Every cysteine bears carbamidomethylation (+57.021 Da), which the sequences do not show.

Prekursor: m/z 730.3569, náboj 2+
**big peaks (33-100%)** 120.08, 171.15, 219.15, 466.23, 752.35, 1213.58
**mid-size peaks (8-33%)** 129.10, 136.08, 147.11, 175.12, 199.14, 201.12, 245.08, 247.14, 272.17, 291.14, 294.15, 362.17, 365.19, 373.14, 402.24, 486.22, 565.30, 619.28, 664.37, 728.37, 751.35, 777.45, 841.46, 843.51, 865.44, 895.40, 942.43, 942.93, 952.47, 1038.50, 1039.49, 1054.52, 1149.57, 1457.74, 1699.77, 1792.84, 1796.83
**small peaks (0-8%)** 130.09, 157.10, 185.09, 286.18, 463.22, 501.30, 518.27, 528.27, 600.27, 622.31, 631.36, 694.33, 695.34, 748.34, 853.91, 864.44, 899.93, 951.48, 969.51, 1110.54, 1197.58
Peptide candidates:
#1 FVDEQIYVTAM[+15.9949]K | 99%
Modified residues: oxidation on M11
Chemical formula: C66H102N14O21S
Error: -4.9 ppm
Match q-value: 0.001
Neutral mass: 1458.699 Da
Order not fixed by the main ion series: F1-V2
Fragment matches: imm(F) 120.08, y1-H2O 129.10, y1-NH3 130.09, imm(Y) 136.08, y1 147.11, internal-VT 201.12, a2 219.15, internal-DE 245.08, b2 247.14, y2 294.15, b3 362.17, y3 365.19, internal-DEQ 373.14, y4-CH4SO 402.24, y4 466.23, internal-DEQI 486.22, y5-CH4SO 501.30, y5 565.30, b5 619.28, y6-CH4SO 664.37, y6 728.37, y7-CH4SO 777.45, y7 841.46, y8-NH3 952.47, y8 969.51, y10 1213.58

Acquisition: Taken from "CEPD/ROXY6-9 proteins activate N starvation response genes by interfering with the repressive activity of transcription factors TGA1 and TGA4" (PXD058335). Source species: Arabidopsis thaliana. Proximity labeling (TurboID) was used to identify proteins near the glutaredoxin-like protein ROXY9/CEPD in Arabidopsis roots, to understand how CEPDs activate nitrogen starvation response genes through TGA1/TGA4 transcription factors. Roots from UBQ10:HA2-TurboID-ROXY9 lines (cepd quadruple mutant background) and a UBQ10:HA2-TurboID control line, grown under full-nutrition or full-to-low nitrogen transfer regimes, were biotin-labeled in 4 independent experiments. Conditions of this sample: strain: Col-0; material: root; treatment: biotin 150 µM, 1 h; extract: streptavidin pull-down of biotinylated proteins. Proteins were subjected to digestion with trypsin. Analysis was carried out on Q Exactive HF. Peaks come from MaxQuant's processed lists, in which most multiply charged fragments are given as 1+.